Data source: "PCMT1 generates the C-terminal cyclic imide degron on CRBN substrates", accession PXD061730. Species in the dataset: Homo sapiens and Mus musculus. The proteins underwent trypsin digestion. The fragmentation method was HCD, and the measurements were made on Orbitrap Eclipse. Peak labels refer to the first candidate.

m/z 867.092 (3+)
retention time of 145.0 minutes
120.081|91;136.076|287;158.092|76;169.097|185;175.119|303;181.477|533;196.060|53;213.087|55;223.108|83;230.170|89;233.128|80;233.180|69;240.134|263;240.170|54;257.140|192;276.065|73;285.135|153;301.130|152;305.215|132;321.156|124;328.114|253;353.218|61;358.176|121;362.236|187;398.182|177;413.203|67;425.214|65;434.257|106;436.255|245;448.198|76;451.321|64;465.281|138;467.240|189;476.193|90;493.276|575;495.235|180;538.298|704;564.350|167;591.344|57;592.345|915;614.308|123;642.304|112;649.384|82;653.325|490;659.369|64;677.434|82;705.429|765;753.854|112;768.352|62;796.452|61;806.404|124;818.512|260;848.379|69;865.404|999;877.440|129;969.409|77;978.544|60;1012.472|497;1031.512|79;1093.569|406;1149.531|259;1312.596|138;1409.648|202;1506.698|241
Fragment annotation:
120.081,imm. F
136.076,imm. Y
158.092,y1-17
175.119,y1
213.087,int. DP
257.140,int. HF-28
276.065,int. C(cam)D
285.135,int. HF
301.130,int. YH
305.215,cleaved tag
321.156,y2-17
328.114,int. PDD
358.176,int. PPY
362.236,b1
398.182,int. PYH
425.214,y3
448.198,int. YHF
465.281,a2
493.276,b2
495.235,int. PPYH
538.298,y4
564.350,a3
592.345,b3
642.304,int. PPYHF
653.325,y5
677.434,a4
705.429,b4
753.854,y12^2+
768.352,y6
818.512,b5
848.379,y7-17
865.404,y7
978.544,b6
1012.472,y8
1093.569,b7
1149.531,y9
1312.596,y10
1409.648,y11
1506.698,y12
Top candidate: (tmtpro)-GMVLLC(cam)DPPYHFPDDLSYR
Assignment confidence: 99%
Modified residues: a TMTpro tag on the N-terminus and carbamidomethylation on C6
Matched intensity: 77%
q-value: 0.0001
Residues whose order the peaks leave open: S17-Y18